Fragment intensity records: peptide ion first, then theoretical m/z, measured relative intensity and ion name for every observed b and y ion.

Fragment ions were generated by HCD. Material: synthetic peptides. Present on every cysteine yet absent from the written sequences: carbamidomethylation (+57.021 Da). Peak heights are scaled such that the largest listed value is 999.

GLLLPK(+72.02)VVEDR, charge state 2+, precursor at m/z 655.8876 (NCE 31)
171.113	253	b2
175.119	203	y1
284.197	661	b3
290.146	84	y2
397.281	23	b4
409.224	11	y6(2+)
419.188	30	y3
457.751	479	y7(2+)
511.318	2	b9(2+)
514.293	109	y8(2+)
518.257	49	y4
570.835	2	y9(2+)
617.325	87	y5
793.518	1	b7
817.441	53	y6
914.494	999	y7
1027.578	157	y8
1140.662	29	y9

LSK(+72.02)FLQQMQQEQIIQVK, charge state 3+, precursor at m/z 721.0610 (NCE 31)
147.113	883	y1
201.123	784	b2
244.166	58	y4(2+)
246.181	999	y2
331.200	187	b5(2+)
374.240	410	y3
395.229	147	b6(2+)
401.239	698	b3
459.258	277	b7(2+)
487.324	534	y4
548.308	314	b4
600.408	328	y5
652.837	60	b10(2+)
661.392	286	b5
717.358	75	b11(2+)
728.466	146	y6
789.451	44	b6
857.509	309	y7
917.509	350	b7
958.501	128	b15(2+)
985.568	294	y8
1048.550	94	b8
1113.626	197	y9
1176.608	94	b9
1244.667	138	y10
1372.725	21	y11
1787.936	30	b14

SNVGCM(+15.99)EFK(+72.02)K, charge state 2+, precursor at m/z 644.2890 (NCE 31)
147.113	190	y1
202.082	999	b2
301.151	69	b3
347.229	445	y2
358.172	27	b4
494.217	37	y7(2+)
494.297	87	y3
623.340	48	y4
665.238	6	b6
770.375	93	y5
794.281	2	b7
987.427	80	y7

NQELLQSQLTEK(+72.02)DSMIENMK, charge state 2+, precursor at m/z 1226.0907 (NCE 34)
147.113	54	y1
243.109	806	b2
278.153	52	y2
372.151	999	b3
392.196	150	y3
485.235	475	b4
521.239	322	y4
598.320	129	b5
634.323	210	y5
765.363	99	y6
852.395	238	y7
967.422	124	y8
1167.538	168	y9
1296.581	175	y10
1397.629	193	y11
1510.713	133	y12
1725.803	138	y14

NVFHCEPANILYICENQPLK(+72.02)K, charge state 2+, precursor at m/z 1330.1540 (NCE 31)
147.113	9	y1
214.119	117	b2
347.229	370	y2
361.187	36	b3
460.313	41	y3
498.246	265	b4
557.366	999	y4
591.772	34	b10(2+)
685.424	80	y5
729.845	16	b12(2+)
787.319	30	b6
799.467	162	y6
928.510	47	y7
955.409	77	b8
1100.501	8	b18(2+)
1458.683	30	b12

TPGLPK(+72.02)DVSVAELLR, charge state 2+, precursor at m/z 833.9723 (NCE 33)
175.119	125	y1
199.108	115	b2
256.129	339	b3
288.203	27	y2
369.213	99	b4
401.287	34	y3
530.330	15	y4
601.367	50	y5
649.869	427	y11(2+)
700.435	24	y6
706.411	24	y12(2+)
781.409	12	b7
783.448	53	y14(2+)
787.467	101	y7
880.477	33	b8
886.536	134	y8
967.509	27	b9
1001.563	215	y9
1201.679	108	y10
1298.731	999	y11
1411.816	20	y12
1468.837	91	y13

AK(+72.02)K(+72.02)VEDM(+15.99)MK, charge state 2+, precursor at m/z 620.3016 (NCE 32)
147.113	341	y1
272.160	999	b2
278.153	138	y2
425.189	182	y3
472.277	556	b3
481.729	41	b7(2+)
484.725	92	y7(2+)
540.216	302	y4
571.345	53	b4
584.783	413	y8(2+)
669.258	591	y5
700.388	10	b5
768.327	950	y6
815.415	8	b6
962.450	3	b7
968.443	992	y7
1093.490	4	b8
1168.559	28	y8

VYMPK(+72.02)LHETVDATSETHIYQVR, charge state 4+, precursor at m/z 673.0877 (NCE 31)
175.119	315	y1
263.139	934	b2
274.187	54	y2
306.171	84	y7(3+)
339.700	3	y5(2+)
346.178	29	b5(2+)
349.186	2	y8(3+)
391.199	43	b9(3+)
402.246	48	y3
408.230	256	y6(2+)
424.222	52	b10(3+)
458.754	92	y7(2+)
471.249	17	b7(2+)
486.243	38	b12(3+)
491.232	5	b4
523.275	42	y8(2+)
565.309	299	y4
566.791	94	y9(2+)
591.950	17	b15(3+)
617.315	71	y10(2+)
629.306	121	y16(3+)
635.829	14	b10(2+)
652.833	78	y11(2+)
671.319	16	b17(3+)
678.393	228	y5
691.348	37	b5
693.342	5	b11(2+)
710.347	98	y12(2+)
733.706	67	y18(3+)
759.881	25	y13(2+)
766.057	999	y19(3+)
779.385	27	b13(2+)
809.737	317	y20(3+)
810.405	664	y14(2+)
815.452	153	y6
822.901	12	b14(2+)
864.092	36	y21(3+)
874.926	71	y15(2+)
887.422	52	b15(2+)
916.500	108	y7
943.456	325	y16(2+)
999.998	142	y17(2+)
1045.542	42	y8
1100.056	49	y18(2+)
1132.575	98	y9
1144.549	15	b19(2+)
1148.582	66	y19(2+)
1233.622	108	y10
1304.659	14	y11
1419.686	49	y12
1518.755	12	y13
1619.802	16	y14

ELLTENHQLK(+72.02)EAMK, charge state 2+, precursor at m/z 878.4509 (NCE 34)
147.113	999	y1
243.134	789	b2
278.153	371	y2
349.190	200	y3
478.233	196	y4
586.308	238	b5
678.349	260	y5
700.846	194	y11(2+)
791.433	213	y6
1078.553	216	b9
1170.594	165	y9

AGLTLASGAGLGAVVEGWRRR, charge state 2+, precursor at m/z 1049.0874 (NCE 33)
129.066	65	b2
175.119	999	y1
242.150	516	b3
343.198	459	b4
456.282	234	b5
527.319	134	b6
593.334	73	y10(2+)
614.351	180	b7
671.372	95	b8
730.422	64	y5
742.409	157	b9
742.416	157	y14(2+)
799.431	149	b10
821.450	72	y16(2+)
928.516	158	y18(2+)